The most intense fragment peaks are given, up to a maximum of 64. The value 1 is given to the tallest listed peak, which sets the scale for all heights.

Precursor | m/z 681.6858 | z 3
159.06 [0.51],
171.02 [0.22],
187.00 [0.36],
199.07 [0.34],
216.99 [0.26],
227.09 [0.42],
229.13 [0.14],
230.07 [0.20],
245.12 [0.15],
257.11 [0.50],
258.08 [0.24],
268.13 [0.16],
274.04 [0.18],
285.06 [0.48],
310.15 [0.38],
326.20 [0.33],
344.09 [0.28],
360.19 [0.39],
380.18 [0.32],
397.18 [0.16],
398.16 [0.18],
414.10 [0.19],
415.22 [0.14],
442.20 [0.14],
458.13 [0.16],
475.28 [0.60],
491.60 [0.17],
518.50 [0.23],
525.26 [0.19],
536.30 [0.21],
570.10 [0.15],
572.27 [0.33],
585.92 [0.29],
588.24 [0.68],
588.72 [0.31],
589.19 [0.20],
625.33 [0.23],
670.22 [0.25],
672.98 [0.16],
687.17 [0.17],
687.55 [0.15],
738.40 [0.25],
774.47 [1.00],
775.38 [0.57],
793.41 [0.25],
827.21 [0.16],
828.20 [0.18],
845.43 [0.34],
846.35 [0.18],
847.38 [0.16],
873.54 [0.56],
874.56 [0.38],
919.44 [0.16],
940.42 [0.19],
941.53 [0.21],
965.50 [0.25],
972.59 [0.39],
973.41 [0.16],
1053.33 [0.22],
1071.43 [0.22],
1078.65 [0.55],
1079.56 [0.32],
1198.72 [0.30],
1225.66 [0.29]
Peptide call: AAMLDQTNPEVVSVLN[Deamidated]NVK
Probability correct: 95%
Modified residues: deamidation on N16; Formula: C87H147N23O31S; Theoretical neutral mass: 2042.0354 Da; Matched intensity: 36%; Cleavages seen: 9 of 18; Residues the ladder does not order: A1-M3, L4-N8, P9-E10, N17-K19
Peaks accounted for: 274.04 is b3 | 360.19 is y3 | 475.28 is y4 | 536.30 is b10++ | 585.92 is b11++ | 588.24 is y5 | 687.55 is y6 | 774.47 is y7 | 775.38 is y7 iso1 | 845.43 is b8 | 846.35 is b8 iso1 | 873.54 is y8 | 874.56 is y8 iso1 | 972.59 is y9 | 973.41 is y9 iso1 | 1071.43 is b10 | 1198.72 is y11

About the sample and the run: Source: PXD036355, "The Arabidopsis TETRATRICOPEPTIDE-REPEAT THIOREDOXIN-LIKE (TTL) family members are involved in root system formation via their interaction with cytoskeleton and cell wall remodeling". Sampled organism(s): Arabidopsis thaliana. Protease used: trypsin. Instrument | Orbitrap Fusion. MS2 resolution: low (0.5 m/z tolerance).